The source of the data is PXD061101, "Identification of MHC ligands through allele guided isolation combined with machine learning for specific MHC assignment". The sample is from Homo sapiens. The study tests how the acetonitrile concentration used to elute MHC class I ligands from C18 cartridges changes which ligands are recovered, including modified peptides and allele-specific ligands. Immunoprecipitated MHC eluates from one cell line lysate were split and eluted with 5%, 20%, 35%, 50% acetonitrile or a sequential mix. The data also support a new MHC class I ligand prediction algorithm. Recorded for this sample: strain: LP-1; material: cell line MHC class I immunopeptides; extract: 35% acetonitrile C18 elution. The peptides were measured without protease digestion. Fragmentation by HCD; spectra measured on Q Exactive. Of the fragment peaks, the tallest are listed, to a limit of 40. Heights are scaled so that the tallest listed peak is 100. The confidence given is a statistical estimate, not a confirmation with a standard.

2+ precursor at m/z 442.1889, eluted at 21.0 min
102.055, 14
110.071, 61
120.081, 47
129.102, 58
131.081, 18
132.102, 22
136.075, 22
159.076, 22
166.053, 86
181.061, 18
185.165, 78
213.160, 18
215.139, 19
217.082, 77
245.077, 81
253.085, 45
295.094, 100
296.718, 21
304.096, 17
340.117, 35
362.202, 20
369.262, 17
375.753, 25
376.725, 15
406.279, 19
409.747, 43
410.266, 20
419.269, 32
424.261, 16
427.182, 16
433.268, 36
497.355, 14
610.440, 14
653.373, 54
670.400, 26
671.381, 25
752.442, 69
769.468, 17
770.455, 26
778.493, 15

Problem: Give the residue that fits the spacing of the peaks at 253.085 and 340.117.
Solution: The distance between the peaks is 87.032, which fits the residue mass of serine (S), 87.032.

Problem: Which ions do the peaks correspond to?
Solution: {"166.053": "y1", "253.085": "y2", "340.117": "y3", "245.077": "b2", "427.182": "b4-H2O", "217.082": "a2", "102.055": "Imm-E"}

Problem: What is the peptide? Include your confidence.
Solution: DEISVSSM[Oxidation] 0.99

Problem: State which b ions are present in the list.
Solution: b2.

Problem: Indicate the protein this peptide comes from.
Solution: A-kinase anchor protein 9 (AKAP9, Q99996), residues 1567 to 1574.

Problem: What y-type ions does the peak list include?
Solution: y1, y2 and y3.

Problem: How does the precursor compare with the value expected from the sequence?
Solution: Computed m/z 442.1893, giving -0.9 ppm error.